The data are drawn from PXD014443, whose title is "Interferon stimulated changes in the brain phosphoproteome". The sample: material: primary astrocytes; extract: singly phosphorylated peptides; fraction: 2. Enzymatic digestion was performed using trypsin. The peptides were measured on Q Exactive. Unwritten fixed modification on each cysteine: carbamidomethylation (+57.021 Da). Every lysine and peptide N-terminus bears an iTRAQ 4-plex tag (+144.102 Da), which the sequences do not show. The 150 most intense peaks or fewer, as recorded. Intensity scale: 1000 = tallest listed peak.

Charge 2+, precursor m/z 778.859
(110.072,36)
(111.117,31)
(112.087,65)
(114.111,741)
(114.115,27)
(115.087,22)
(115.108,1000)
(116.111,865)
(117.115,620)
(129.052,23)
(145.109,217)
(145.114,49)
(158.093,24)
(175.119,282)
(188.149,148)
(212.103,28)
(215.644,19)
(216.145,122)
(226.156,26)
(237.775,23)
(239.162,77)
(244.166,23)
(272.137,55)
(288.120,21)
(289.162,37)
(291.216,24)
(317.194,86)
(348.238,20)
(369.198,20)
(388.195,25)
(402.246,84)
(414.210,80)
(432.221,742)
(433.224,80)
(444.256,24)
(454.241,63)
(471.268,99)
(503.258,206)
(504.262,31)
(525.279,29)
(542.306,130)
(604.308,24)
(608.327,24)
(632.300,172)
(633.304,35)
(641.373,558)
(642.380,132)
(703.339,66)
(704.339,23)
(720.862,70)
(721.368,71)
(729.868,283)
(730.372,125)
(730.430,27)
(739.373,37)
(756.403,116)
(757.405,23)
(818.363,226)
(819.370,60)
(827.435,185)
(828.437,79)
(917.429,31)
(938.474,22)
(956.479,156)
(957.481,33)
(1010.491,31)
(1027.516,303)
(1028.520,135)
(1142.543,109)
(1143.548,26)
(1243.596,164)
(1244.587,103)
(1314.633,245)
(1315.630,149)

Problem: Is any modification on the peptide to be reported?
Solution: The answer is yes: phosphorylation on S10.

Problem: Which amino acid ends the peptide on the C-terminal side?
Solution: The residue is arginine (R).

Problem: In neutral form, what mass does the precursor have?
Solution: 1555.703 Da, from (m/z − 1.00728) × 2.

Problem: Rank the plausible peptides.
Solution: ATDAEADVAS(ph)LNR
Confidence in the match: near certain

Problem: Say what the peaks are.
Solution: y1 at 175.119 | y2 at 289.162 | y3 at 402.246 | b1 at 216.145 | b2 at 317.194 | b3 at 432.221 | b4 at 503.258 | b5 at 632.300 | b6 at 703.339 | b7 at 818.363 | b8 at 917.429 | y1-NH3 at 158.093 | y2-NH3 at 272.137 | y4-H3PO4 at 471.268 | y5-H3PO4 at 542.306 | y6-H3PO4 at 641.373 | y7-H3PO4 at 756.403 | y8-H3PO4 at 827.435 | y9-H3PO4 at 956.479 | y10-H3PO4 at 1027.516 | y11-H3PO4 at 1142.543 | y12-H3PO4 at 1243.596 | b3-H2O at 414.210 | a1 at 188.149 | a5 at 604.308 | precursor-H3PO4^2 at 729.868 | int TDA at 288.120 | imm(R-NH3) at 112.087 | cleaved tag at 145.109 | tag reporter at 114.111 | tag reporter at 114.115 | tag reporter at 115.108 | tag reporter at 116.111 | tag reporter at 117.115 | b3 isotope at 433.224 | b4 isotope at 504.262 | b5 isotope at 633.304 | y6-H3PO4 isotope at 642.380 | b6 isotope at 704.339 | precursor-H3PO4^2 isotope at 730.372 | y7-H3PO4 isotope at 757.405 | b7 isotope at 819.370 | y8-H3PO4 isotope at 828.437 | y9-H3PO4 isotope at 957.481 | y10-H3PO4 isotope at 1028.520 | y11-H3PO4 isotope at 1143.548